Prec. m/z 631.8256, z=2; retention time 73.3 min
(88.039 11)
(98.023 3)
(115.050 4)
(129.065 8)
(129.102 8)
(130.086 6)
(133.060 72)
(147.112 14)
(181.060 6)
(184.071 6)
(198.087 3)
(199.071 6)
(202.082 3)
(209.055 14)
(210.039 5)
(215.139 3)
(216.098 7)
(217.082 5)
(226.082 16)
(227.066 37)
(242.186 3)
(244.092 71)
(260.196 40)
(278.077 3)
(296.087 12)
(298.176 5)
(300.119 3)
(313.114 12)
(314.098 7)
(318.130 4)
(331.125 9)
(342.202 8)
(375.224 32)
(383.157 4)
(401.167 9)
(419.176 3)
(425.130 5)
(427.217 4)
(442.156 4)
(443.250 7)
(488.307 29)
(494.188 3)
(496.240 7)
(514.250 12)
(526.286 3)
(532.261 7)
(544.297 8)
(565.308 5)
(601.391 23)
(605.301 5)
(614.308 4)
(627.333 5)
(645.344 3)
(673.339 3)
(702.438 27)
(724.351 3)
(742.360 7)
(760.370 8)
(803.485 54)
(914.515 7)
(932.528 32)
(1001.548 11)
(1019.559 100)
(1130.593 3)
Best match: N[Deamidated]QSETTLLDLK
Reliability: fairly high, 85%
Other candidates: NQ[Deamidated]SETTLLDLK - very low, 15%
These differ only in where the modification sits.
Precursor mass error: -2.8 ppm
Share of listed intensity explained: 71%
Bond coverage: 9 of 10
Precursor neutral mass: 1261.637 Da
Residues the ladder does not order: N1-Q2
Fragment annotation, assuming the first:
mz,ion
147.112,y1
260.196,y2
375.224,y3
488.307,y4
601.391,y5
702.438,y6
803.485,y7
932.528,y8
1019.559,y9
244.092,b2
331.125,b3
129.102,y1-H2O
130.086,y1-NH3
242.186,y2-H2O
914.515,y8-H2O
1001.548,y9-H2O
1130.593,y10-NH3
565.308,y10-H2O++
226.082,b2-H2O
227.066,b2-NH3
313.114,b3-H2O
314.098,b3-NH3
442.156,b4-H2O
88.039,a1
216.098,a2
199.071,SE-H2O internal
215.139,TL internal
217.082,SE internal
300.119,SET-H2O internal
318.130,SET internal
342.202,LLD internal
419.176,SETT internal
443.250,TLLD internal

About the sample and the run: Origin (species): Arabidopsis thaliana. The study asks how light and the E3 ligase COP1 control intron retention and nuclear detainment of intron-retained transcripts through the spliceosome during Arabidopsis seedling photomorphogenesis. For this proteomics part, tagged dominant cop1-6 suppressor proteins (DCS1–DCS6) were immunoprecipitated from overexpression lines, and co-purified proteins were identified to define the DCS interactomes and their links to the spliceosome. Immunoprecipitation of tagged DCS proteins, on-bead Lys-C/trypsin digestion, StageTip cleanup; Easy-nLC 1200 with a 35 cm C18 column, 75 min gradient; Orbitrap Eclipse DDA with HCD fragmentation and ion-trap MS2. The proteins were cleaved with trypsin. Peptides were fragmented with HCD.